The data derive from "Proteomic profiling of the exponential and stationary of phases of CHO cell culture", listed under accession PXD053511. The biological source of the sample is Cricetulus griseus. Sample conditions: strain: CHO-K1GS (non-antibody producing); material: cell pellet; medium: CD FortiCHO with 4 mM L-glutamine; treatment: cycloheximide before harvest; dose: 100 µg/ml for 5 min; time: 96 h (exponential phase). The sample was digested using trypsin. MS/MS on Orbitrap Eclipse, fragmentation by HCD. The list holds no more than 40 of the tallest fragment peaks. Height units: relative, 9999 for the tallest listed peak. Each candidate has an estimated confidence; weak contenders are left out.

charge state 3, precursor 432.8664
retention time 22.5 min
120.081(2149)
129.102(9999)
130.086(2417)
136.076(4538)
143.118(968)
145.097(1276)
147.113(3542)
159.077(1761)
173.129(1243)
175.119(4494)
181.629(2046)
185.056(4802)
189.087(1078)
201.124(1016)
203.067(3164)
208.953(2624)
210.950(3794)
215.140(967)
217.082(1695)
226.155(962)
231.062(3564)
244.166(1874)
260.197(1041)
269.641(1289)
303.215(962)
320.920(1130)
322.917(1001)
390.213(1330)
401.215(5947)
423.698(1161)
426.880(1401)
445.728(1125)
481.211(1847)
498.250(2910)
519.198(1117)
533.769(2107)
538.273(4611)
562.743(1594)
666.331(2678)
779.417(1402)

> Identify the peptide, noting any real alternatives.
1) DDASELQHPER (99%)

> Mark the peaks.
401.22 y3, 538.27 y4, 175.12 y1, 231.06 b2, 203.07 a2, 498.25 y8++, 666.33 y5, 533.77 y9++, 779.42 y6, 390.21 y6++, 269.64 y4++, 445.73 y7-H2O++

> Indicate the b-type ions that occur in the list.
b2.

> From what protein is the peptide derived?
Serum response factor-binding protein 1 (Srfbp1, A0A3L7I6E9), residues 163 to 173; the same sequence is also encoded elsewhere (other genes: 1).

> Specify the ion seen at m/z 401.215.
At m/z 401.215 the ion is y3, which denotes the last 3 residues (PER), charge 1+.

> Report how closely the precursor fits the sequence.
The theoretical m/z is 432.8653, which gives an error of +2.4 ppm.